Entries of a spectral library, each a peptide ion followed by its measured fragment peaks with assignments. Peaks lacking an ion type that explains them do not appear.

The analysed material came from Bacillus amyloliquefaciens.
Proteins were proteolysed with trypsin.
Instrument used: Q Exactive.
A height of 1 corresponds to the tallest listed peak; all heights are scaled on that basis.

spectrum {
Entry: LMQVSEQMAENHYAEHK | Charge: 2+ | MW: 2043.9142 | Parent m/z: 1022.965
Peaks
101.071 ; intensité 0.752 (immonium Q)
110.072 ; intensité 0.235 (immonium H)
129.102 ; intensité 0.060 (y1-H2O)
147.113 ; intensité 0.043 (y1)
200.139 ; intensité 0.181 (internal QV-CO)
217.137 ; intensité 0.329 (a2)
228.134 ; intensité 0.163 (internal QV)
245.132 ; intensité 0.307 (b2)
260.107 ; intensité 0.292 (internal MQ)
266.161 ; intensité 0.105 (y2-H2O)
284.171 ; intensité 0.301 (y2)
345.140 ; intensité 0.061 (internal SEQ)
359.175 ; intensité 0.064 (internal MQV)
373.191 ; intensité 1.000 (b3)
413.214 ; intensité 0.057 (y3)
444.208 ; intensité 0.057 (internal QVSE)
444.264 ; intensité 0.045 (a4)
472.258 ; intensité 0.160 (b4)
484.253 ; intensité 0.232 (y4)
541.279 ; intensité 0.048 (b5-H2O)
647.316 ; intensité 0.259 (y5)
670.316 ; intensité 0.047 (b6-H2O)
784.374 ; intensité 0.188 (y6)
787.332 ; intensité 0.145 (y13++)
836.865 ; intensité 0.104 (y14++)
891.890 ; intensité 0.095 (y15-H2O++)
892.389 ; intensité 0.164 (y15-NH3++)
898.416 ; intensité 0.234 (y7)
900.890 ; intensité 0.057 (y15++)
966.417 ; intensité 0.049 (y16++)
1014.451 ; intensité 0.114 (precursor-NH3++)
1027.463 ; intensité 0.211 (y8)
1081.474 ; intensité 0.044 (y9-NH3)
1098.498 ; intensité 0.438 (y9)
1229.537 ; intensité 0.395 (y10)
1339.583 ; intensité 0.046 (y11-H2O)
1340.572 ; intensité 0.215 (y11-NH3)
1357.578 ; intensité 0.139 (y11)
1468.612 ; intensité 0.060 (y12-H2O)
1486.628 ; intensité 0.239 (y12)
1556.619 ; intensité 0.176 (y13-NH3)
1573.676 ; intensité 0.769 (y13)
1655.687 ; intensité 0.048 (y14-NH3)
1672.746 ; intensité 0.256 (y14)
1761.740 ; intensité 0.055 (b15)
}
ID confidence: 99%

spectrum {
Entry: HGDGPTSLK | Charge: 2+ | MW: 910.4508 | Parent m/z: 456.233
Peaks
101.108 ; intensité 0.027 (immonium K)
110.072 ; intensité 1.000 (immonium H)
129.102 ; intensité 0.455 (y1-H2O)
130.086 ; intensité 0.290 (y1-NH3)
147.113 ; intensité 0.325 (y1)
167.093 ; intensité 0.046 (a2)
171.112 ; intensité 0.024 (internal PT-CO)
181.097 ; intensité 0.014 (internal PT-H2O)
195.088 ; intensité 0.158 (b2)
199.108 ; intensité 0.015 (internal PT)
242.187 ; intensité 0.013 (y2-H2O)
260.196 ; intensité 0.085 (y2)
274.117 ; intensité 0.031 (b6-H2O++)
292.104 ; intensité 0.061 (b3-H2O)
310.115 ; intensité 0.075 (b3)
317.633 ; intensité 0.070 (b7-H2O++)
347.229 ; intensité 0.062 (y3)
367.136 ; intensité 0.120 (b4)
447.227 ; intensité 0.038 (precursor-H2O++)
537.238 ; intensité 0.013 (a6)
545.330 ; intensité 0.024 (y5)
547.228 ; intensité 0.113 (b6-H2O)
565.237 ; intensité 0.064 (b6)
602.352 ; intensité 0.148 (y6)
624.271 ; intensité 0.034 (a7)
634.260 ; intensité 0.198 (b7-H2O)
652.268 ; intensité 0.161 (b7)
717.374 ; intensité 0.041 (y7)
737.355 ; intensité 0.059 (a8)
747.346 ; intensité 0.058 (b8-H2O)
765.347 ; intensité 0.047 (b8)
774.399 ; intensité 0.244 (y8)
}
ID confidence: 99%

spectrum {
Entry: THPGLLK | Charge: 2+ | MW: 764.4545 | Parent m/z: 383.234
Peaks
110.072 ; intensité 0.604 (immonium H)
129.102 ; intensité 0.608 (y1-H2O)
130.086 ; intensité 0.399 (y1-NH3)
147.113 ; intensité 0.552 (y1)
211.119 ; intensité 0.207 (a2)
221.103 ; intensité 0.121 (b2-H2O)
239.114 ; intensité 1.000 (b2)
260.197 ; intensité 0.250 (y2)
268.165 ; intensité 0.964 (internal PGL)
332.710 ; intensité 0.094 (y6++)
373.280 ; intensité 0.076 (y3)
381.250 ; intensité 0.171 (internal PGLL)
430.300 ; intensité 0.115 (y4)
506.270 ; intensité 0.099 (b5)
527.355 ; intensité 0.918 (y5)
}
ID confidence: 99%

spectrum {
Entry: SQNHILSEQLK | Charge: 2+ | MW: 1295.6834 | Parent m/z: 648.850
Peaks
101.072 ; intensité 0.294 (immonium Q)
102.056 ; intensité 0.115 (immonium E)
110.071 ; intensité 0.756 (immonium H)
129.102 ; intensité 0.792 (y1-H2O)
130.086 ; intensité 0.783 (y1-NH3)
147.113 ; intensité 1.000 (y1)
216.098 ; intensité 0.570 (b2)
260.196 ; intensité 0.359 (y2)
439.205 ; intensité 0.417 (a4)
458.221 ; intensité 0.113 (internal LSEQ)
467.200 ; intensité 0.628 (b4)
478.276 ; intensité 0.111 (internal NHIL)
484.284 ; intensité 0.119 (y8++)
541.302 ; intensité 0.185 (y9++)
552.286 ; intensité 0.360 (a5)
580.283 ; intensité 0.451 (b5)
604.327 ; intensité 0.572 (y5)
640.336 ; intensité 0.324 (precursor-NH3++)
693.365 ; intensité 0.437 (b6)
717.417 ; intensité 0.942 (y6)
830.495 ; intensité 0.362 (y7)
891.428 ; intensité 0.127 (b8-H2O)
892.428 ; intensité 0.135 (b8-NH3)
909.444 ; intensité 0.319 (b8)
967.556 ; intensité 0.161 (y8)
1037.492 ; intensité 0.480 (b9)
1064.562 ; intensité 0.111 (y9-NH3)
}
ID confidence: 99%

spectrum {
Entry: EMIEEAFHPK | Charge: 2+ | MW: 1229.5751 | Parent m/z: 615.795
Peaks
102.055 ; intensité 0.227 (a1)
110.072 ; intensité 1.000 (immonium H)
120.081 ; intensité 0.167 (immonium F)
129.102 ; intensité 0.433 (y1-H2O)
130.086 ; intensité 0.127 (y1-NH3)
147.113 ; intensité 0.482 (y1)
233.096 ; intensité 0.928 (a2)
244.166 ; intensité 0.592 (y2)
261.090 ; intensité 0.650 (b2)
356.169 ; intensité 0.177 (b3-H2O)
381.223 ; intensité 0.118 (y3)
485.211 ; intensité 0.204 (b4-H2O)
528.297 ; intensité 0.114 (y4)
599.329 ; intensité 0.454 (y5)
728.368 ; intensité 0.221 (y6)
857.414 ; intensité 0.847 (y7)
970.501 ; intensité 0.270 (y8)
}
ID confidence: 99%